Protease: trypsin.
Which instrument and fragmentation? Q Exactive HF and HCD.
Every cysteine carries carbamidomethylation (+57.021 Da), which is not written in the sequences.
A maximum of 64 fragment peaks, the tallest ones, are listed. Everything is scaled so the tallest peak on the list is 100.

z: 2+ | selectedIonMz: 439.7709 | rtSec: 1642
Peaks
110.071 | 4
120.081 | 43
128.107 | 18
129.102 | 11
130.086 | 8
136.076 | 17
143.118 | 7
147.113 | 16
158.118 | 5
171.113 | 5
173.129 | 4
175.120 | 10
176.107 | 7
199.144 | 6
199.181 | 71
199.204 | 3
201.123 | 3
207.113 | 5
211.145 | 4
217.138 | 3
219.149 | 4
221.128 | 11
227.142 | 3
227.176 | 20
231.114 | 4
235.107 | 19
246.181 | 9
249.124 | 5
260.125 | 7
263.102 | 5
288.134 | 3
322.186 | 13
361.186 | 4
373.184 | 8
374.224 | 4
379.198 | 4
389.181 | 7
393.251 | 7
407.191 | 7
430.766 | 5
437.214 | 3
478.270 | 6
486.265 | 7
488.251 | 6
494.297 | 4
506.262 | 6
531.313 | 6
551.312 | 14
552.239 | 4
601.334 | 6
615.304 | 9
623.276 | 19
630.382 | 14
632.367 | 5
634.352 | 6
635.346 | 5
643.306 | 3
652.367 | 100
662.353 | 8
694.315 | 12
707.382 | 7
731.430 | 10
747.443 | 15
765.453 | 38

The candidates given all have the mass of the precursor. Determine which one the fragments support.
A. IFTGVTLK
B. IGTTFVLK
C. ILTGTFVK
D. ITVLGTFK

Choice C, ILTGTFVK.

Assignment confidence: near certain
Annotation: 147.113: y1, 246.181: y2, 393.251: y3, 494.297: y4, 652.367: y6, 765.453: y7, 227.176: b2, 129.102: y1-H2O, 130.086: y1-NH3, 634.352: y6-H2O, 635.346: y6-NH3, 747.443: y7-H2O, 374.224: y7-H2O++, 199.181: a2, 430.766: prec-H2O++, 221.128: internal TF-CO, 231.114: internal TF-H2O, 249.124: internal TF, 260.125: internal TGT, 407.191: internal TGTF, 120.081: imm F